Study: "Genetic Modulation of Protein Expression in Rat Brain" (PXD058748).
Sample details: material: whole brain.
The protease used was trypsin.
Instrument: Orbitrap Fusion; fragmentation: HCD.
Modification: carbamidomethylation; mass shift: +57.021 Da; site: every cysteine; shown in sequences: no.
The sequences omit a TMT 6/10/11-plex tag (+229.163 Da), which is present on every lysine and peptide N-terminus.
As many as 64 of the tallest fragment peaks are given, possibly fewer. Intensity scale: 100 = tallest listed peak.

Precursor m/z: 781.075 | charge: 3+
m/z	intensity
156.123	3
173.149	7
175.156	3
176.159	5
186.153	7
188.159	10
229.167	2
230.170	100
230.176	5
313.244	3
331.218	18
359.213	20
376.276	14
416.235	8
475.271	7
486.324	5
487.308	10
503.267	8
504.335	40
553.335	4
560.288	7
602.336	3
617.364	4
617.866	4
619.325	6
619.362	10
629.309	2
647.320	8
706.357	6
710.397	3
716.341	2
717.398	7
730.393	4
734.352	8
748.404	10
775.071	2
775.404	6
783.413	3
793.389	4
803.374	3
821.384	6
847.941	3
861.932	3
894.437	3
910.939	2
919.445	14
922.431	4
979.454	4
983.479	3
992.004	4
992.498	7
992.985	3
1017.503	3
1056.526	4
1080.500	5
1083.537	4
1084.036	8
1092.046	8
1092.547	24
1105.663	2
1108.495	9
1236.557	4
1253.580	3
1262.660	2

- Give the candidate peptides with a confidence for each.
  EGSGSSSTGEQKEDQK
Estimated confidence: almost certain

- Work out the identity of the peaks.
  230.17,cleaved tag
504.34,y2
359.21,b1
331.22,a1
376.28,y1
919.45,b14 2+
487.31,y2-NH3
748.40,y4
619.36,y3
1108.50,b10
647.32,b5
734.35,b6
503.27,b3
416.24,b2
475.27,a3
992.50,y15 2+ iso1
560.29,b4
619.33,a5
775.40,precursor-NH3 3+
821.38,b7
706.36,a6
486.32,y2-H2O
1080.50,a10
992.00,y15 2+
793.39,a7
979.45,b9
922.43,b8
1236.56,b11
730.39,y4-H2O
617.87,y6 2+ iso1
617.36,y6 2+
553.34,y5 2+
894.44,a8
861.93,b13 2+
803.37,b7-H2O
602.34,y3-NH3
710.40,y8 2+
983.48,b15 2+
775.07,precursor-H2O 3+
1105.66,y5
716.34,b6-H2O
910.94,b14-NH3 2+
629.31,b5-H2O

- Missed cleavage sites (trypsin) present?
  Uncut after K12; total 1.

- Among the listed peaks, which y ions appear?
  y1, y2, y3, y4, y5, y6, y8 and y15.

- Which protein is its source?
  Stress-70 protein, mitochondrial (Hspa9, P48721), residues 660 to 675.

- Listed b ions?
  b1, b2, b3, b4, b5, b6, b7, b8, b9, b10, b11, b13, b14 and b15.